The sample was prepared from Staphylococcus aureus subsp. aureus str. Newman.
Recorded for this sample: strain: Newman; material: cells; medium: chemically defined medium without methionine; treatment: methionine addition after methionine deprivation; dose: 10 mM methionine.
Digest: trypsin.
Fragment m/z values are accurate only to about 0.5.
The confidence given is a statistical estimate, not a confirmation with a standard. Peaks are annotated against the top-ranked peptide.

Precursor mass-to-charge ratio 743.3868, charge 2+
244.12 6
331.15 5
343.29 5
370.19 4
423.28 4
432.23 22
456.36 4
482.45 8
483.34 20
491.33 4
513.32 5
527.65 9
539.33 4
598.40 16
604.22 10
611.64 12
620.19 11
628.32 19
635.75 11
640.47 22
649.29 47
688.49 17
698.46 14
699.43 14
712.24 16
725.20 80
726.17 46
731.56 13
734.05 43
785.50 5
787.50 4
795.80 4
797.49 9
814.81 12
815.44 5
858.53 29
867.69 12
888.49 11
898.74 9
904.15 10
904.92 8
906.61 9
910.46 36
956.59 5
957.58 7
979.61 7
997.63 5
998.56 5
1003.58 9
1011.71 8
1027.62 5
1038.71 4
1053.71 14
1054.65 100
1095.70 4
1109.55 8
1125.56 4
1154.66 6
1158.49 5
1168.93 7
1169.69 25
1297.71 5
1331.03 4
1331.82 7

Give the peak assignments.
y9 1054.65, y11++ 649.29, precursor-H2O++ 734.05, y7 858.53, y10 1169.69, b4 432.23, y11-H2O++ 640.47, y4 483.34, b6 628.32, y5 598.40, b8 888.49, b9 1003.58, b12 1331.82, y8 957.58, y11 1297.71

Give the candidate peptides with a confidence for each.
#1 TSQDPVIFDSQIK(+8.01) (confidence 99%)